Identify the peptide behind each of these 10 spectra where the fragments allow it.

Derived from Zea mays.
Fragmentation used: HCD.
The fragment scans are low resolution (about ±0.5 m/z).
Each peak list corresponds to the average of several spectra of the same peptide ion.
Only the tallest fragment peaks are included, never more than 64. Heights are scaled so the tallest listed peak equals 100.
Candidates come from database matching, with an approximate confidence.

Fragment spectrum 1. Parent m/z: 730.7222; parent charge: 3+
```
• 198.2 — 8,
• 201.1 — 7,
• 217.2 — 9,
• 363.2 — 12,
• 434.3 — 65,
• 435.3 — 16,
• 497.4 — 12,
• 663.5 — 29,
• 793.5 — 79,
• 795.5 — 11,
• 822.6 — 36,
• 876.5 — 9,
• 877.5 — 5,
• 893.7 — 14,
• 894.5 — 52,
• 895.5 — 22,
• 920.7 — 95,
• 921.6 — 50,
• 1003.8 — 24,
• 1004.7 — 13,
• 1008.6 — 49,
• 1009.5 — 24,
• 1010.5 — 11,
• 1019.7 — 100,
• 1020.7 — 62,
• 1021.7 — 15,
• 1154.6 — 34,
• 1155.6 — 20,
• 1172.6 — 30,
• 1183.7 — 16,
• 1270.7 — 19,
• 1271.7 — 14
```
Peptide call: AIGVRPNLVVYNTMLDAMGR
Probability: 90%
Modifications: none; Theoretical neutral mass: 2189.1449 Da; Organism: Zea mays; Order not fixed by the main ion series: A1-I2, G3-R5, P6-V9, M14-D16, M18-R20
What each peak is:
363.2 y3
434.3 y4
435.3 y4 13C
497.4 b5
793.5 y7
876.5 y8-H2O
894.5 y8
895.5 y8 13C
920.7 b9
921.6 b9 13C
1003.8 y18++
1008.6 y9
1009.5 y9 13C
1019.7 b10
1020.7 b10 13C
1270.7 y11
1271.7 y11 13C

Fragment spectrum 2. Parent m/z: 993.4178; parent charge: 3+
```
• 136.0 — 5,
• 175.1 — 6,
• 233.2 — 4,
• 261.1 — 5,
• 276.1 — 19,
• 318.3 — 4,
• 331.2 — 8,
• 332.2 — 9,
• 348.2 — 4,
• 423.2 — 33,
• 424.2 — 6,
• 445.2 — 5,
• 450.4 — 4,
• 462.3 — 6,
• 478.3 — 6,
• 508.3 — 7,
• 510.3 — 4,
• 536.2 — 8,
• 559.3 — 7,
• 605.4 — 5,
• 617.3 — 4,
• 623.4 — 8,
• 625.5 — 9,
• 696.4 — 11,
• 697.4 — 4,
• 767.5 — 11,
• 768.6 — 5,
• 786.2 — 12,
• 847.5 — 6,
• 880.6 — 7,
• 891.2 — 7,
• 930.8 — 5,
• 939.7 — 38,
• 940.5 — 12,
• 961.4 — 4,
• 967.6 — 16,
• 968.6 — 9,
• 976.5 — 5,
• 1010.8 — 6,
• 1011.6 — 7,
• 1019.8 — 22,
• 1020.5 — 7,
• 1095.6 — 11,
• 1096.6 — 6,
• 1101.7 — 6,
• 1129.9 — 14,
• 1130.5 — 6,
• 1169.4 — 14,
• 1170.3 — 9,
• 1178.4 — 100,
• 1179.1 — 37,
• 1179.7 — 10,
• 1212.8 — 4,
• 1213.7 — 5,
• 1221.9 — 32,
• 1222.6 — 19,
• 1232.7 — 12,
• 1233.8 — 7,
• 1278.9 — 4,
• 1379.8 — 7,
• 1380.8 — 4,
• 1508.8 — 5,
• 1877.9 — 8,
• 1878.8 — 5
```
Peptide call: DC[Carbamidomethyl]M[Oxidation]ISPGYC[Carbamidomethyl]PSGQ[Deamidated]EFHQSLAAYTGER
Probability: 50%
Runners-up: DC[Carbamidomethyl]M[Oxidation]ISPGYC[Carbamidomethyl]PSGQEFHQ[Deamidated]SLAAYTGER [50%]
What each peak is under the best match:
136.0 Y immonium
175.1 y1
276.1 b2
423.2 b3
424.2 b3 13C
445.2 y4-NH3
462.3 y4
508.3 a4
536.2 b4
605.4 b5-H2O
623.4 b5
625.5 y5
696.4 y6
697.4 y6 13C
767.5 y7
768.6 y7 13C
786.2 y21+++
880.6 y8
939.7 y17++
967.6 y9
968.6 y9 13C
1019.8 y18++
1095.6 y10
1096.6 y10 13C
1101.7 y19++
1129.9 y20++
1178.4 y21++
1221.9 y22++
1232.7 y11
1233.8 y11 13C
1278.9 y23++
1379.8 y12
1380.8 y12 13C
1508.8 y13

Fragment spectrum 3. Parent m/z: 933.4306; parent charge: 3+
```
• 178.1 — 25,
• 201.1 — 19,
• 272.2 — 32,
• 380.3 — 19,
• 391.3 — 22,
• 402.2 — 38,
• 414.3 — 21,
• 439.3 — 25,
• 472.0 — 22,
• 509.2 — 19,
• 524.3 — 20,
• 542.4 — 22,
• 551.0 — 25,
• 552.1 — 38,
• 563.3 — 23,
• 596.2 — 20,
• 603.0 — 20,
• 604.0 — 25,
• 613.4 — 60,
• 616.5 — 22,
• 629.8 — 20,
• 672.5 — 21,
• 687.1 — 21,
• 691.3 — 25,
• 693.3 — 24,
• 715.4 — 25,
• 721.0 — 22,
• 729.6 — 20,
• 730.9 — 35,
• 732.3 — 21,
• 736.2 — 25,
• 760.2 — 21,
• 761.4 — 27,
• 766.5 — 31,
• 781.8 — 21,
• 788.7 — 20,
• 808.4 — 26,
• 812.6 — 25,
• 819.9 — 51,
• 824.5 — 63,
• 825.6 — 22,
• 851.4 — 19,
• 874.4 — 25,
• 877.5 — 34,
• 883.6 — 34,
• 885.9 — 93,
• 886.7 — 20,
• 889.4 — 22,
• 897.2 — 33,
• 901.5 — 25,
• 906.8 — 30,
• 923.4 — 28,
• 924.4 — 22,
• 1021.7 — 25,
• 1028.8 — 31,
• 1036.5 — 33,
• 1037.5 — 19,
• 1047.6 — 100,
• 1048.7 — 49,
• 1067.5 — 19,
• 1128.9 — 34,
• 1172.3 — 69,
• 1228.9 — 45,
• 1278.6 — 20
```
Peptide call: EAAALSGGHLC[Carbamidomethyl]HVC[Carbamidomethyl]GYQYPNPNPSAK
Probability: 99%
Modifications: carbamidomethylation on C11 and carbamidomethylation on C14; Theoretical neutral mass: 2797.2701 Da; Order not fixed by the main ion series: E1-A2, G7-C11, V13-C14, Y16-Q17, P21-N22, P23-K26
What each peak is:
201.1 b2
272.2 b3
402.2 y4
603.0 b12++
613.4 y6
729.6 b20+++
732.3 b14++
824.5 y8
825.6 y8 13C
889.4 b10-H2O
906.8 b17++
1036.5 b19++
1067.5 b11
1128.9 y20++
1172.3 y21++
1228.9 y22++
1278.6 y11

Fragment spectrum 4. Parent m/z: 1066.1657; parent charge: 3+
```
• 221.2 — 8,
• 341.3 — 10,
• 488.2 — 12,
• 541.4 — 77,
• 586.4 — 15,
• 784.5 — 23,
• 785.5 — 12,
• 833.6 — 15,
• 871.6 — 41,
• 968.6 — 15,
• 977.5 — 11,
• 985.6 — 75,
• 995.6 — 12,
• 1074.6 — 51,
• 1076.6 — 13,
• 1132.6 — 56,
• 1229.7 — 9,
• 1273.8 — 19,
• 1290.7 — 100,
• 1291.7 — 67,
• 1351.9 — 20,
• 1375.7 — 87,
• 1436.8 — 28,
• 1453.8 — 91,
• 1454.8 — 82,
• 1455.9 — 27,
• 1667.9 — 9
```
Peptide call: AMVHFQM[Oxidation]NVGDEPATVYGTFNSENPGIVR
Probability: 80%
Runners-up: AM[Oxidation]VHFQMNVGDEPATVYGTFNSENPGIVR [10%]
What each peak is under the best match:
488.2 b8++
541.4 y5
586.4 b5
784.5 y7
785.5 y7 13C
833.6 a7
871.6 y8
968.6 y9-NH3
985.6 y9
1074.6 b9
1132.6 y10
1229.7 b11-NH3
1273.8 y12-NH3
1290.7 y12
1291.7 y12 13C
1375.7 b12
1436.8 y13-NH3
1453.8 y13
1454.8 y13 13C

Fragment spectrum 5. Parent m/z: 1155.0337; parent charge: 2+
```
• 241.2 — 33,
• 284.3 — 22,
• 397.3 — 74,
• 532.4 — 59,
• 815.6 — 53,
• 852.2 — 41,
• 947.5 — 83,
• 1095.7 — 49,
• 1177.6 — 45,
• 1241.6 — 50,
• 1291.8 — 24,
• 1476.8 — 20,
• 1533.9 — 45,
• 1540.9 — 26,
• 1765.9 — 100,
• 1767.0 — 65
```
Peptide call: ALTEEPAGADLM[Oxidation]FDQGDNITGK
Probability: 60%
Runners-up: something else [40%]
What each peak is:
397.3 b4-H2O
532.4 y5
947.5 y9
1241.6 y11
1540.9 y14
1765.9 y17
1767.0 y17 13C

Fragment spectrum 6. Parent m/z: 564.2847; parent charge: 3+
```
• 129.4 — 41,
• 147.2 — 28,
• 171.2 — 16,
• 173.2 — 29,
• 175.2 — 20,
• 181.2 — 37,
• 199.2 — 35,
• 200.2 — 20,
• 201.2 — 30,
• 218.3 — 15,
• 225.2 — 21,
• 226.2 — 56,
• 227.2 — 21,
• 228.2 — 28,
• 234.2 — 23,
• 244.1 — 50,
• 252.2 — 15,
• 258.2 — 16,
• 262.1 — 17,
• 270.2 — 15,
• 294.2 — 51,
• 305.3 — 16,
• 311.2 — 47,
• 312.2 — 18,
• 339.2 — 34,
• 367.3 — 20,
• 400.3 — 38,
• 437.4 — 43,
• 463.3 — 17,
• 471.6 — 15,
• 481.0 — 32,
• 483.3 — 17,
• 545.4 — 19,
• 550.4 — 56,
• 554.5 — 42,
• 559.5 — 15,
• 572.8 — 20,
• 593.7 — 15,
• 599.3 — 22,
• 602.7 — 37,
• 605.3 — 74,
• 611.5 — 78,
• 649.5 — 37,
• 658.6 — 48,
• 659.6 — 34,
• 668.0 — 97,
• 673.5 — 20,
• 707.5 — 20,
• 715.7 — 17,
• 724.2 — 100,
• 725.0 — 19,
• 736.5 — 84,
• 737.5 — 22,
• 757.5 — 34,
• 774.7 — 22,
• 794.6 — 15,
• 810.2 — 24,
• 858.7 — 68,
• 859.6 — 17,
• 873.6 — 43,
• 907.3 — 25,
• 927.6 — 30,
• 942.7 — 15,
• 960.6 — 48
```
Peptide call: ENILNFSHSVSGTSAK
Probability: 99%
Modifications: none; Theoretical neutral mass: 1689.8322 Da; Order not fixed by the main ion series: E1-N2, G12-T13
What each peak is:
147.2 y1
218.3 y2
226.2 b2-H2O
244.1 b2
305.3 y3
339.2 b3-H2O
437.4 y9++
463.3 y5
481.0 y10++
545.4 y11-H2O++
550.4 y6
554.5 y11++
611.5 y12++
649.5 y7
668.0 y13++
715.7 y14-H2O++
736.5 y8
873.6 y9
960.6 y10

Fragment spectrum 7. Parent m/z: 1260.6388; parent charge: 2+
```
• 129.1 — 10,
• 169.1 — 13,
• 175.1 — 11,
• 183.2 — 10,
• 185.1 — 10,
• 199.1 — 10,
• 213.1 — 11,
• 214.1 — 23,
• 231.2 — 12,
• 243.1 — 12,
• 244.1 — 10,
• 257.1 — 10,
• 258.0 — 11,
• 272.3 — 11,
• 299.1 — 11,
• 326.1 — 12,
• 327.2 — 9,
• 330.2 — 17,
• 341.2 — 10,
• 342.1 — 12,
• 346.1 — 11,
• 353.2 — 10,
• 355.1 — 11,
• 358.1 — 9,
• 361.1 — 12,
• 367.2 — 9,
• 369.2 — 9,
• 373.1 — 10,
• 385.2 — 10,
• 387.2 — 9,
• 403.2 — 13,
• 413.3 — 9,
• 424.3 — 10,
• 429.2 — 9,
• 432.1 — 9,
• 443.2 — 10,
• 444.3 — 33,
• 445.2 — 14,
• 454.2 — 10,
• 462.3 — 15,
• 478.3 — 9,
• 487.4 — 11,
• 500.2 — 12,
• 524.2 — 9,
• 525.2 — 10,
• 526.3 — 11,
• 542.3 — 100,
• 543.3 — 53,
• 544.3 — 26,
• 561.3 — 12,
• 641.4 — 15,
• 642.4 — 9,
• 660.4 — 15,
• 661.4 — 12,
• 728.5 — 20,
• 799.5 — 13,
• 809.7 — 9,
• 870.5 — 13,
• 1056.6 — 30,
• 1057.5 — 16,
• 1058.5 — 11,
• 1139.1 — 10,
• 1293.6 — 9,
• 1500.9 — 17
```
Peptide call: AVFTVVN[Deamidated]QC[Carbamidomethyl]PFTVWAASVPVGGGR
Probability: 65%
Runners-up: AVFTVVNQ[Deamidated]C[Carbamidomethyl]PFTVWAASVPVGGGR [25%]
What each peak is under the best match:
175.1 y1
214.1 y2-H2O
346.1 y4
542.3 y6
641.4 y7
728.5 y8
799.5 y9
870.5 y10
1056.6 y11
1057.5 y11 13C
1500.9 y15

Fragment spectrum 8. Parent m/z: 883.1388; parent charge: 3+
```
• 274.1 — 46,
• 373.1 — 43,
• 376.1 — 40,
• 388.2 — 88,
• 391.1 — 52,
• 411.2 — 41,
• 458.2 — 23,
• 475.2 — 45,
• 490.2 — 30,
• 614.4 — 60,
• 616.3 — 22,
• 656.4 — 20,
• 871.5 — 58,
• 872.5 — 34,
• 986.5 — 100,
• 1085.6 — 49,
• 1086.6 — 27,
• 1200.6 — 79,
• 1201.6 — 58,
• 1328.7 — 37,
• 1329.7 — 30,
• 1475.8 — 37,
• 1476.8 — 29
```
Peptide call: EVSIGIDPYVVFQDVDWALLIGAK
Probability: 90%
Modifications: none; Theoretical neutral mass: 2646.3945 Da; Organism: Zea mays; Order not fixed by the main ion series: E1-V11, W17-A18, I21-K24
What each peak is:
388.2 y4
411.2 b4-H2O
458.2 a5
614.4 y6
871.5 y8
872.5 y8 13C
986.5 y9
1085.6 y10
1086.6 y10 13C
1200.6 y11
1201.6 y11 13C
1328.7 y12
1329.7 y12 13C
1475.8 y13
1476.8 y13 13C

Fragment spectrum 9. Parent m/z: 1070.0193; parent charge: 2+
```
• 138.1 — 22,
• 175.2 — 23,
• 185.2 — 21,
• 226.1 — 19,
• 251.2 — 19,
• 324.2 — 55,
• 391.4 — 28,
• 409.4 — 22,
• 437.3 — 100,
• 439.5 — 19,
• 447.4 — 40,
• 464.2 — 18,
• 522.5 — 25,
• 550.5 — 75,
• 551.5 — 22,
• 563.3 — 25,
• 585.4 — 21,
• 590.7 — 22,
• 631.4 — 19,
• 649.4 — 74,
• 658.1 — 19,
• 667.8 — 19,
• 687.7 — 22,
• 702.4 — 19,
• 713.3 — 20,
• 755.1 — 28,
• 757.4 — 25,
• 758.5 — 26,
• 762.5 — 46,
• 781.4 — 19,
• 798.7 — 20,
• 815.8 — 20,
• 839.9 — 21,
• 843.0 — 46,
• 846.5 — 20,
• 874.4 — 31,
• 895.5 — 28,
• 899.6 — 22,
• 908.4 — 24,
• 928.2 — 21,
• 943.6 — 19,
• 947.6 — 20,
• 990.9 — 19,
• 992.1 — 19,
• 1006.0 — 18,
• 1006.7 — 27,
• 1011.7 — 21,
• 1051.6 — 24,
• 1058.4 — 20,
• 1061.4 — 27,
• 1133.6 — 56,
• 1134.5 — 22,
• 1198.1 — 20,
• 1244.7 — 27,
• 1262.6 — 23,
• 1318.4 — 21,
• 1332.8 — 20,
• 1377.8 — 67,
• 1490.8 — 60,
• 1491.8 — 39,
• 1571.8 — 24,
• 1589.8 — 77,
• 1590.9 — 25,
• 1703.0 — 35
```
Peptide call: EGHLIVIDEGTAAAAEDGSGAR
Probability: 99%
Modifications: none; Theoretical neutral mass: 2138.0240 Da; Order not fixed by the main ion series: E1-H3, I7-D8, G10-D17, G18-G20
What each peak is:
175.2 y1
324.2 b3
409.4 a4
437.3 b4
447.4 y5
550.5 b5
551.5 b5 13C
631.4 b6-H2O
649.4 b6
762.5 y8 or b7
899.6 y19-H2O++
947.6 b20++
1006.7 b9
1061.4 precursor-H2O++
1133.6 y13
1134.5 y13 13C
1244.7 y14-H2O
1262.6 y14
1377.8 y15 or b14
1490.8 y16
1491.8 y16 13C
1571.8 y17-H2O
1589.8 y17
1590.9 y17 13C
1703.0 y18

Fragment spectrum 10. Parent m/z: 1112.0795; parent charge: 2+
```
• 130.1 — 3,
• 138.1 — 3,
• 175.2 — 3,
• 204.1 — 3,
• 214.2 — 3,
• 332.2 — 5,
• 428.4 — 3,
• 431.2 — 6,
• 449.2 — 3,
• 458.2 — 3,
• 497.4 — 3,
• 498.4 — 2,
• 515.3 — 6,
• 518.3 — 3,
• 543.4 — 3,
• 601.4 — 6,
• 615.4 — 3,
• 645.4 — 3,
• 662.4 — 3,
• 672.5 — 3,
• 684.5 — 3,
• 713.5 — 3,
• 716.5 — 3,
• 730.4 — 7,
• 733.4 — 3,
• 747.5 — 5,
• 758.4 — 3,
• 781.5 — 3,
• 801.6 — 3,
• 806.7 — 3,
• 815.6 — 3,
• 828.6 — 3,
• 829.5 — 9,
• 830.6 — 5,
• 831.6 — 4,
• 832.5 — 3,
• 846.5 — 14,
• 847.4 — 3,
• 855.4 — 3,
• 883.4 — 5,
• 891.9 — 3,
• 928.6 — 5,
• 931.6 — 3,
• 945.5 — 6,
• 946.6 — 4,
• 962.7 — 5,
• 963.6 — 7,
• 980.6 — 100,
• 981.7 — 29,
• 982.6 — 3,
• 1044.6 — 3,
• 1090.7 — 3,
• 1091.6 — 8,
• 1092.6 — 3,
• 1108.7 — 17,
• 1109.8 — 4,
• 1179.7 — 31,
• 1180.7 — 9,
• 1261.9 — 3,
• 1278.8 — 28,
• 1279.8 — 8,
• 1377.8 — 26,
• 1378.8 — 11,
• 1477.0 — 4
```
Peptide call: ALFADDNVVVAQPPNAGIGAGAR
Probability: 99%
Modifications: none; Theoretical neutral mass: 2222.1444 Da; Order not fixed by the main ion series: A1-F3, A4-D5, D6-N7, P14-N15, G17-I18, G19-A22
What each peak is:
175.2 y1
332.2 b3
431.2 y5
518.3 b5
601.4 y7
615.4 b6-H2O
672.5 y8
730.4 b7-NH3
747.5 b7
828.6 b8-H2O
829.5 b8-NH3
830.6 b8-NH3 13C
846.5 b8
847.4 b8 13C
883.4 y10
928.6 b9-NH3
945.5 b9
963.6 y11-NH3
980.6 y11
981.7 y11 13C
1044.6 b10
1091.6 y12-NH3
1092.6 y12-NH3 13C
1108.7 y12
1109.8 y12 13C
1179.7 y13
1180.7 y13 13C
1278.8 y14
1279.8 y14 13C
1377.8 y15
1378.8 y15 13C
1477.0 y16